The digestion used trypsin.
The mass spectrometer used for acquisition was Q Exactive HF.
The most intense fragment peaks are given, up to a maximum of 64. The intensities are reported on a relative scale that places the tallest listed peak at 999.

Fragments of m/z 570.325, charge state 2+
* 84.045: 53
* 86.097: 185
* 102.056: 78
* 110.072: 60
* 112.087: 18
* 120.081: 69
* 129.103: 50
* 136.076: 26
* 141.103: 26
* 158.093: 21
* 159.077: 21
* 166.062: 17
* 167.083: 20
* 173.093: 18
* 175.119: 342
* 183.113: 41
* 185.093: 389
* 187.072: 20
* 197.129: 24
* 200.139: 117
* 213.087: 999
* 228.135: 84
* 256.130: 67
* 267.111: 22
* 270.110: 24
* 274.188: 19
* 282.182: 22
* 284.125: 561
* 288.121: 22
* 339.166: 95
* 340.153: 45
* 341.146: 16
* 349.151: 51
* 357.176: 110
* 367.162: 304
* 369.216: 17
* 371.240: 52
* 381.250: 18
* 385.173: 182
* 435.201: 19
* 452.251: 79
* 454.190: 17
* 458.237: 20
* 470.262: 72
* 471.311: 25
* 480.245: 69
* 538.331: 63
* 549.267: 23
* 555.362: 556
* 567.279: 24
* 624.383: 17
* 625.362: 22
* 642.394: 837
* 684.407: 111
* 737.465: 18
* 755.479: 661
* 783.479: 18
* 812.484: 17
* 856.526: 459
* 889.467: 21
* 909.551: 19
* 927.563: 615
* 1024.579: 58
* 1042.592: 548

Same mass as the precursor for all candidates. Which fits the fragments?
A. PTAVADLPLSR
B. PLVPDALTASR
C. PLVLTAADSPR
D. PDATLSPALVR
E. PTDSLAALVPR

It's D: PDATLSPALVR. Ion matches (b and y): 3 for A, 2 for B, 2 for C, 11 for D and 4 for E.

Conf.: near certain, 99%
Peak annotations: {"immonium L/I": 86.097, "immonium R-17": 112.087, "y1-17": 158.093, "int DA-28": 159.077, "int AT": 173.093, "y1": 175.119, "a2": 185.093, "int DA": 187.072, "b2": 213.087, "a3": 256.130, "int DAT-18": 270.110, "y2": 274.188, "int PAL": 282.182, "b3": 284.125, "int DAT": 288.121, "a4": 357.176, "b4-18": 367.162, "int LSPA": 369.216, "int PALV": 381.250, "b4": 385.173, "b5-18": 480.245, "y5-17": 538.331, "y5": 555.362, "b6-18": 567.279, "y6-18": 624.383, "y6-17": 625.362, "y6": 642.394, "y7-18": 737.465, "y7": 755.479, "y8": 856.526, "y9-18": 909.551, "y9": 927.563, "y10-18": 1024.579, "y10": 1042.592}